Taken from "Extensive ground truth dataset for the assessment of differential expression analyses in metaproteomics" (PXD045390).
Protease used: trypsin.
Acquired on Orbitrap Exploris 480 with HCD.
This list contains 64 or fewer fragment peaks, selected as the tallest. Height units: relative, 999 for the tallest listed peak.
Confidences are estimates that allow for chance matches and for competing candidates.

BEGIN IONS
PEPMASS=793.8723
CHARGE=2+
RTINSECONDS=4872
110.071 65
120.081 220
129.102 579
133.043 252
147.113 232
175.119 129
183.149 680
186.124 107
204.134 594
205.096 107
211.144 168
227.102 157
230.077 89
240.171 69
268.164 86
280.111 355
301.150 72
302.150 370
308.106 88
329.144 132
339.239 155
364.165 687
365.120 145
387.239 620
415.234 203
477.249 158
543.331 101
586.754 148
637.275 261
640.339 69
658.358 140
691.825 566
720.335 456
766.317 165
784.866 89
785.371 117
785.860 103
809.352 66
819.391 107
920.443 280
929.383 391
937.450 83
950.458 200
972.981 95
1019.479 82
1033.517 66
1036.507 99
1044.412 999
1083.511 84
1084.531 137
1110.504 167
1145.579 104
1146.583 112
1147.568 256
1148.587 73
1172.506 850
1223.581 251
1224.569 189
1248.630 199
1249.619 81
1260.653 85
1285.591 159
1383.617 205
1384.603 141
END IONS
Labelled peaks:
| m/z | ion |
|---|---|
| 147.11 | y(1) |
| 204.13 | y(2) |
| 364.17 | y(3) |
| 477.25 | y(4) |
| 637.28 | y(5) |
| 766.32 | y(6) |
| 929.38 | y(7) |
| 1044.41 | y(8) |
| 1172.51 | y(9) |
| 586.75 | y(9)(2+) |
| 1285.59 | y(10) |
| 691.83 | y(11)(2+) |
| 720.34 | y(12)(2+) |
| 205.10 | b(2) |
| 302.15 | b(3) |
| 415.23 | b(4) |
| 543.33 | b(5) |
| 658.36 | b(6) |
| 950.46 | b(8) |
| 1223.58 | b(10) |
| 1383.62 | b(11) |
| 129.10 | y(1)-18 |
| 186.12 | y(2)-18 |
| 640.34 | b(6)-18 |
| 387.24 | a(4) |
| 784.87 | prec-18(2+) |
| 183.15 | int(PI-28) |
| 211.14 | int(PI) |
| 268.16 | int(GPI) |
| 339.24 | int(PIK) |
| 120.08 | Imm-F |
| 133.04 | Imm-C(cam) |
| 785.37 | prec-18(2+) iso1 |
Putative IDs: {"FGPIKDYEC[+57.0215]LC[+57.0215]GK": "99%"}
Modified residues: carbamidomethylation on C9 and carbamidomethylation on C11
Theoretical neutral mass: 1585.7269 Da
Intensity explained: 73%
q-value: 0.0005
Termini: one end was not made by the enzyme
Order not shown by the fragments: none